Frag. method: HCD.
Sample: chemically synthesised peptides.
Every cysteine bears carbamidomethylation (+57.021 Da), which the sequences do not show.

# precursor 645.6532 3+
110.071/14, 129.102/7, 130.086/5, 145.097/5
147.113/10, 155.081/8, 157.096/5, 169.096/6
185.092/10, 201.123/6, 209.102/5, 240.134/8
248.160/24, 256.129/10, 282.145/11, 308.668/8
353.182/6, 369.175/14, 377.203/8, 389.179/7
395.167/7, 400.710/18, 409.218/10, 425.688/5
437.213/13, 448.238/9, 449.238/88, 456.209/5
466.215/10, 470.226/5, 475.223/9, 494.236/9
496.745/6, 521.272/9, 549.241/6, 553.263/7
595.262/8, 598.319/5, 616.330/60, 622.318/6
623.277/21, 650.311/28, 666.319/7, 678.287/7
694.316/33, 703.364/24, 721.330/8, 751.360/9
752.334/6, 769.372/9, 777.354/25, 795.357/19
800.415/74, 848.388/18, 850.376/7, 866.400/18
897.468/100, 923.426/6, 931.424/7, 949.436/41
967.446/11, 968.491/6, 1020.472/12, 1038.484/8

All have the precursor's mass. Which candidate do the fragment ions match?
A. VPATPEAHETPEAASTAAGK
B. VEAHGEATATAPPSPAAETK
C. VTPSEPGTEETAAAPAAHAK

B.

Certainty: very high
Interpreted peaks: 110.071 (Imm-H); 129.102 (y1-H2O); 130.086 (y1-NH3); 147.113 (y1); 157.096 (internal PS-CO); 169.096 (internal AP); 185.092 (internal PS); 201.123 (a2); 209.102 (internal AH); 240.134 (internal PAA); 248.160 (y2); 256.129 (internal SPA); 282.145 (b3-H2O); 308.668 (y6^2); 353.182 (internal APPS); 369.175 (internal PAAE); 377.203 (y3); 389.179 (b8-H2O^2); 395.167 (internal EAHG); 400.710 (y8^2); 409.218 (a4); 437.213 (b4); 448.238 (y4); 449.238 (y9^2); 470.226 (internal PAAET); 475.223 (b10-H2O^2); 494.236 (b5); 521.272 (internal PPSPAA); 553.263 (internal PSPAAE); 598.319 (y6-H2O); 616.330 (y6); 623.277 (b6); 666.319 (a7); 694.316 (b7); 703.364 (y7); 777.354 (b8-H2O); 795.357 (b8); 800.415 (y8); 848.388 (b9-H2O); 866.400 (b9); 897.468 (y9); 949.436 (b10-H2O); 967.446 (b10); 1020.472 (b11-H2O); 1038.484 (b11)